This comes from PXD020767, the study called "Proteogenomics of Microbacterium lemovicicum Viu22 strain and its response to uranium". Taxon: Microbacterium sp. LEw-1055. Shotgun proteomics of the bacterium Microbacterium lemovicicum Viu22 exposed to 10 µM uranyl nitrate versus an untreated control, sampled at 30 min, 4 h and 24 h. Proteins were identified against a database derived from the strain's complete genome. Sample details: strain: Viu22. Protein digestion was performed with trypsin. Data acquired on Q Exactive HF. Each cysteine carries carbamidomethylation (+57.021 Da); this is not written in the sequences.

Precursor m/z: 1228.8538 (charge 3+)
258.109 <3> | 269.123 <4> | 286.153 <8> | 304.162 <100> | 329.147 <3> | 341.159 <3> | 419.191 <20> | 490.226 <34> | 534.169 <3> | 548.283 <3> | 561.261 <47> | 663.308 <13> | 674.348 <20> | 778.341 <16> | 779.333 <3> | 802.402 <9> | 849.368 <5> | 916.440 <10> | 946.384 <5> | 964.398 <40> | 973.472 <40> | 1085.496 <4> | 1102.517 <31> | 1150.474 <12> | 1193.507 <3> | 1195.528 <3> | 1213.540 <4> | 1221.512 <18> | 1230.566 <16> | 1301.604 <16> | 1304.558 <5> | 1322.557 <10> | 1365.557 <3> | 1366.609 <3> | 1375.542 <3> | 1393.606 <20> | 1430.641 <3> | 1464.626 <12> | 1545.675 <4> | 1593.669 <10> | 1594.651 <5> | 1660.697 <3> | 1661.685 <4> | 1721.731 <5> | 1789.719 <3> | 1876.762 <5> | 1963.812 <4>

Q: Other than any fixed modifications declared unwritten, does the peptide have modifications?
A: No, none to report.

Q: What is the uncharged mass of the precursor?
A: A neutral mass of 3683.540 Da follows from (m/z − 1.00728) × 3.

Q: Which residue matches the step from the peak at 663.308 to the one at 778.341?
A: Difference 115.033, in line with aspartate (D) (residue mass 115.027).

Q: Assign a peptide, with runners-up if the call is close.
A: {"ERYVDDADWATAAEQSSEDDEAQEGNQLAADER": "99%"}

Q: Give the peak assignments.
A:
304.162,y(2) +ER
419.191,y(3) +D
490.226,y(4) +A
561.261,y(5) +A
674.348,y(6) +L
802.402,y(7) +Q
916.440,y(8) +N
973.472,y(9) +G
1102.517,y(10) +E
1230.566,y(11) +Q
1301.604,y(12) +A
1430.641,y(13) +E
1545.675,y(14) +D
1660.697,y(15) +D
1789.719,y(16) +E
1876.762,y(17) +S
1963.812,y(18) +S
286.153,b(2) +ER
548.283,b(4) +YV
663.308,b(5) +D
778.341,b(6) +D
849.368,b(7) +A
964.398,b(8) +D
1150.474,b(9) +W
1221.512,b(10) +A
1322.557,b(11) +T
1393.606,b(12) +A
1464.626,b(13) +A
1593.669,b(14) +E
1721.731,b(15) +Q
1085.496,y(10)-NH3
1213.540,y(11)-NH3
269.123,b(2)-NH3
946.384,b(8)-H2O
1304.558,b(11)-H2O
258.109,int EQ
329.147,int AEQ